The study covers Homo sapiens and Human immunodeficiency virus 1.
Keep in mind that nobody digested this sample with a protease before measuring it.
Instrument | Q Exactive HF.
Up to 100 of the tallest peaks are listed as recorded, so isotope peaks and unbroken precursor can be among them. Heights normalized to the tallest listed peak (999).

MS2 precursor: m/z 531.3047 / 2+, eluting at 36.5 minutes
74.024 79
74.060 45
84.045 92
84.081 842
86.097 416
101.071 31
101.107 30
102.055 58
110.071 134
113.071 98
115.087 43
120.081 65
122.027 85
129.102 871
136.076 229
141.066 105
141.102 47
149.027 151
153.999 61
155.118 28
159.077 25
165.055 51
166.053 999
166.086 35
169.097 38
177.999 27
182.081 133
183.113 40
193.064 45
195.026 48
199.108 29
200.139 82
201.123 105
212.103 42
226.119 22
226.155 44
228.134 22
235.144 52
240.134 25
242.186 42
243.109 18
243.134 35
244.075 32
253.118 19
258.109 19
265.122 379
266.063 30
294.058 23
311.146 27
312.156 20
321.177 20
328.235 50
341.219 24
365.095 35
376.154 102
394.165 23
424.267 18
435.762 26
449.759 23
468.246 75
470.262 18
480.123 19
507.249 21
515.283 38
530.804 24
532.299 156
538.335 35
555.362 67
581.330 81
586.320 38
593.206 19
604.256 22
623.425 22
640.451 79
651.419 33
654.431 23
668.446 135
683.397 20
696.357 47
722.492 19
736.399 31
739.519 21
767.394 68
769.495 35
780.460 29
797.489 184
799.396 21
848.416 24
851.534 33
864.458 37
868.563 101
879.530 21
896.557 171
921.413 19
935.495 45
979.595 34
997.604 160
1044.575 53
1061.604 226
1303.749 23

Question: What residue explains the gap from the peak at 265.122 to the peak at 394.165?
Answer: The gap amounts to 129.043; the matching residue is glutamate (E) at residue mass 129.043.

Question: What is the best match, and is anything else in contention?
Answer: KAKNLIEVM(ox) [very strong]

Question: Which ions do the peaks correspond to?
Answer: 166.05 y(1) | 84.08 imm. K-NH3 | 86.10 imm. L/I | 265.12 y(2) | 1061.60 precursor | 797.49 b(7) | 896.56 b(8) | 668.45 b(6) | 201.12 y(2)-CH4SO | 376.15 y(3)-H2O | 868.56 a(8) | 84.05 imm. E-H2O | 200.14 b(2) | 640.45 a(6) | 555.36 b(5) | 102.06 imm. E | 328.24 b(3) | 183.11 b(2)-NH3 | 538.34 b(5)-NH3 | 769.50 a(7) | 651.42 b(6)-NH3 | 101.11 a(1) | 780.46 b(7)-NH3 | 341.22 int. NLI | 394.17 y(3) | 879.53 b(8)-NH3 | 507.25 y(4) | 424.27 b(4)-H2O | 470.26 int. NLIE

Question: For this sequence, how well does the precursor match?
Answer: Calculation gives m/z 531.3048, hence an error of -0.2 ppm.

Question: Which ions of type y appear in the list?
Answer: y1, y2, y3 and y4.

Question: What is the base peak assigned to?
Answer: The m/z 166.053 peak is y(1), meaning the last residue (M), charge 1+.

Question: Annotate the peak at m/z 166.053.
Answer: Assignment for m/z 166.053: y(1), i.e. the last residue (M), charge 1+.